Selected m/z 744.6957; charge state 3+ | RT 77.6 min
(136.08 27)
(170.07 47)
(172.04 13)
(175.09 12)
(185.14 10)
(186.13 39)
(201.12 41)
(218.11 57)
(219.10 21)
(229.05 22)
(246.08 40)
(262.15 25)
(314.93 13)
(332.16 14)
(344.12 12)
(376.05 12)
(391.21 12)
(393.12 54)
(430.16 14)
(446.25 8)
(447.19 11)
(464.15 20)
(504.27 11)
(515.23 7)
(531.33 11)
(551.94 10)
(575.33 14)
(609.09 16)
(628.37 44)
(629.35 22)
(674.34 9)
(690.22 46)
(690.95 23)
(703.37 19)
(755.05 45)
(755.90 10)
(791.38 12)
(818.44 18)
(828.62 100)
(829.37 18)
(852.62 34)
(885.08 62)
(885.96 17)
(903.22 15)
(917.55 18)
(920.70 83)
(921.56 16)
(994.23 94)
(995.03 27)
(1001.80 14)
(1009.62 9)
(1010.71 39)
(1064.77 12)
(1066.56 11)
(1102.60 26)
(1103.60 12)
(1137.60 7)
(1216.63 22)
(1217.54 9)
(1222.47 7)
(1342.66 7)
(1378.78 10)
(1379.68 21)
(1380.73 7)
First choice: NMFALFEYNGQVDKAIESR (confidence 0.99)
PTMs: none
Molecular formula: C99H150N26O31S
Calculated monoisotopic mass: 2231.0681 Da
Share of listed intensity explained: 61%
Cleavages seen: 16 of 18
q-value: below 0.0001
Species: Mus musculus
Order not shown by the fragments: N1-M2, G10-Q11
Assignments: 136.08 -> Imm-Y; 175.09 -> y1; 218.11 -> a2; 229.05 -> b2-NH3; 246.08 -> b2; 262.15 -> y2; 376.05 -> b3-NH3; 391.21 -> y3; 393.12 -> b3; 446.25 -> b4-H2O; 447.19 -> b4-NH3; 464.15 -> b4; 504.27 -> y4; 515.23 -> y9-NH3(2+); 551.94 -> y10(2+); 575.33 -> y5; 609.09 -> y11(2+); 690.22 -> y12(2+); 703.37 -> y6; 755.05 -> y13(2+); 818.44 -> y7; 828.62 -> y14(2+); 885.08 -> y15(2+); 917.55 -> y8; 920.70 -> y16(2+); 994.23 -> y17(2+); 1102.60 -> y10; 1103.60 -> y10 iso1; 1216.63 -> y11; 1217.54 -> y11 iso1; 1379.68 -> y12; 1380.73 -> y12 iso1

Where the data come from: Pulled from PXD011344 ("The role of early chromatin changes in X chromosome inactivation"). The sample material stems from Mus musculus. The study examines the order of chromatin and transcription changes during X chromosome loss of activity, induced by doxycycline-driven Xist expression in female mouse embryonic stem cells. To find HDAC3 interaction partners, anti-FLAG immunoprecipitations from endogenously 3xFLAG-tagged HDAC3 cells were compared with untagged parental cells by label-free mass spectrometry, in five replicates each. Proteins were cut into peptides with trypsin. The peptide ions were fragmented by HCD; the mass spectrometer was Orbitrap Fusion. Fragment masses are of low resolution, good to about 0.5 m/z.